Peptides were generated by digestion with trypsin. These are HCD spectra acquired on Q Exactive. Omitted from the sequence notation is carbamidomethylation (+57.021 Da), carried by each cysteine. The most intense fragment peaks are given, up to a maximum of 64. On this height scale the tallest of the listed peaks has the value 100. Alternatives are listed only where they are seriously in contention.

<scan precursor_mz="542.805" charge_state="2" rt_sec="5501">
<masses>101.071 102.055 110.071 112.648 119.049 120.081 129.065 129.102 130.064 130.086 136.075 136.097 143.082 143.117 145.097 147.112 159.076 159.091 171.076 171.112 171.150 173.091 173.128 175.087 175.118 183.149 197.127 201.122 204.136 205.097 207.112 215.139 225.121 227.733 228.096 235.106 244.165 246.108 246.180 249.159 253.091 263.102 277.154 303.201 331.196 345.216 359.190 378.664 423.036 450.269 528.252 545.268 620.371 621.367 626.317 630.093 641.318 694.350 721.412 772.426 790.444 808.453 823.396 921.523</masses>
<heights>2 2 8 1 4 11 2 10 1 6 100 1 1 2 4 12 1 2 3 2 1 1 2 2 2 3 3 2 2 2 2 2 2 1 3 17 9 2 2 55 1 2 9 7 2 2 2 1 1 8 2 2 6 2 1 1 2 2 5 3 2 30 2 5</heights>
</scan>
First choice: YLSTGLFGVK 99%
Modified residues: none
Elemental formula: C52H81N11O14
Share of listed intensity explained: 70%
Bond coverage: 6 of 9
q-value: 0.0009
Neutral mass: 1083.595 Da
Order taken from the database: Y1-L2, S3-T4, G5-L6
Annotation: 147.11 -> y1+ | 246.18 -> y2+ | 303.20 -> y3+ | 450.27 -> y4+ | 620.37 -> y6+ | 808.45 -> y8+ | 277.15 -> b2+ | 129.10 -> y1-H2O+ | 130.09 -> y1-NH3+ | 790.44 -> y8-H2O+ | 249.16 -> a2+ | 143.12 -> int GL-CO | 159.08 -> int TG | 171.11 -> int GL | 173.13 -> int LS-CO | 201.12 -> int LS | 205.10 -> int FG | 228.10 -> int STG-H2O | 246.11 -> int STG | 359.19 -> int LSTG | 120.08 -> imm F | 136.08 -> imm Y